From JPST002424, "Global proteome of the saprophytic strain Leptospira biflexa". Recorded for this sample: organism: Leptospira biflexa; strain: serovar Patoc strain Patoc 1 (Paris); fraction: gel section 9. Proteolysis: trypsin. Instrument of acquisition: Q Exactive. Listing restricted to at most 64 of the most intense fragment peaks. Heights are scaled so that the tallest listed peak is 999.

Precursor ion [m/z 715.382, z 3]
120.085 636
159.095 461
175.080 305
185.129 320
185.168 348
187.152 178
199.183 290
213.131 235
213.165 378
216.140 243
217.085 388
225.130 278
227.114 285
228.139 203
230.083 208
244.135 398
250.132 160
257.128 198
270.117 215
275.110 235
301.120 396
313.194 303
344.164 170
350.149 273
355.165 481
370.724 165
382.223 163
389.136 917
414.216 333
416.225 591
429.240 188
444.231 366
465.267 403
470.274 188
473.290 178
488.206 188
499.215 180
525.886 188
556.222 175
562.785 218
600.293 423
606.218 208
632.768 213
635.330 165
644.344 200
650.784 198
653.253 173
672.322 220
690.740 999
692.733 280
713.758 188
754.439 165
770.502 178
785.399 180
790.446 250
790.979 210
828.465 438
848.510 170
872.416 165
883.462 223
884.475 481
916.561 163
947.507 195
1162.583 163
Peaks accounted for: 416.225: y4 | 785.399: b7 | 884.475: b8
Peptide call: KAPTSWNVVFEEQVLPDGK
Posterior probability: 0.60
Also possible: anything else, 0.40
Measured neutral mass: 2143.124 Da